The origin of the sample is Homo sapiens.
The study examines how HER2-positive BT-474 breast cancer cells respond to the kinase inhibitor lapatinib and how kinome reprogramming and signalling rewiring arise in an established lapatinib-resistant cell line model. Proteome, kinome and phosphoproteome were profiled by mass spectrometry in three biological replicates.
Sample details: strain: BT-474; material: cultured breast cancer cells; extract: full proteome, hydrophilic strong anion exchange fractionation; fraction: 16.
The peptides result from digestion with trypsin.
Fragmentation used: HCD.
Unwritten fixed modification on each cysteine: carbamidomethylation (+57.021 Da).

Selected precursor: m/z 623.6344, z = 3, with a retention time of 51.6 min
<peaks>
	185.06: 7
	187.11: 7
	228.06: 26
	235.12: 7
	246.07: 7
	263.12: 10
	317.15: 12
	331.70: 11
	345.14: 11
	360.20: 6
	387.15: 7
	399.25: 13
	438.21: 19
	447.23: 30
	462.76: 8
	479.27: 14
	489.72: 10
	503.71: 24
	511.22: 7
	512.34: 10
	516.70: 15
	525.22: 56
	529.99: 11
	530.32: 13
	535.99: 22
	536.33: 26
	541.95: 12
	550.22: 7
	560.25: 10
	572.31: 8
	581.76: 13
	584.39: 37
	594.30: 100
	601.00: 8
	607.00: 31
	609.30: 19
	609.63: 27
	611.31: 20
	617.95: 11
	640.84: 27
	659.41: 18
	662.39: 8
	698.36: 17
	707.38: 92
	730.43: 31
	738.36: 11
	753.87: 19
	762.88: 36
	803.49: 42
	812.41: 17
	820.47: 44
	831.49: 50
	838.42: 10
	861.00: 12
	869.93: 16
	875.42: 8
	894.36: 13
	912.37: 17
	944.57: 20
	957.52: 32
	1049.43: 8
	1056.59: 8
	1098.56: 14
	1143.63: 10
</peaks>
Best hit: [Carbamyl]-SDVEDHSVHLLFSANR
Estimated probability: 99%
Elemental formula: C79H121N25O28
Theoretical neutral mass: 1867.8813 Da
Mass error: +0.0 ppm
Intensity explained: 53%
From protein: Thymidylate kinase (DTYMK, P23919)
Position in protein: 61-76
Order not shown by the fragments: A14-R16
Annotation:
<peaks>
	185.06: 7 n/a
	187.11: 7 int(SV)
	228.06: 26 b2-H2O
	235.12: 7 n/a
	246.07: 7 b2
	263.12: 10 n/a
	317.15: 12 a3
	331.70: 11 n/a
	345.14: 11 b3
	360.20: 6 y3
	387.15: 7 n/a
	399.25: 13 n/a
	438.21: 19 n/a
	447.23: 30 y4
	462.76: 8 n/a
	479.27: 14 y8^2
	489.72: 10 n/a
	503.71: 24 n/a
	511.22: 7 n/a
	512.34: 10 n/a
	516.70: 15 n/a
	525.22: 56 b9^2
	529.99: 11 n/a
	530.32: 13 n/a
	535.99: 22 n/a
	536.33: 26 n/a
	541.95: 12 y14^3
	550.22: 7 n/a
	560.25: 10 n/a
	572.31: 8 y10^2
	581.76: 13 b10^2
	584.39: 37 n/a
	594.30: 100 y5
	601.00: 8 n/a
	607.00: 31 n/a
	609.30: 19 n/a
	609.63: 27 n/a
	611.31: 20 n/a
	617.95: 11 prec-NH3^3
	640.84: 27 y11^2
	659.41: 18 n/a
	662.39: 8 n/a
	698.36: 17 y12^2
	707.38: 92 y6
	730.43: 31 n/a
	738.36: 11 n/a
	753.87: 19 y13-H2O^2
	762.88: 36 y13^2
	803.49: 42 n/a
	812.41: 17 y14^2
	820.47: 44 y7
	831.49: 50 n/a
	838.42: 10 n/a
	861.00: 12 n/a
	869.93: 16 y15^2
	875.42: 8 n/a
	894.36: 13 b8-H2O
	912.37: 17 b8
	944.57: 20 n/a
	957.52: 32 y8
	1049.43: 8 b9
	1056.59: 8 y9
	1098.56: 14 n/a
	1143.63: 10 y10
</peaks>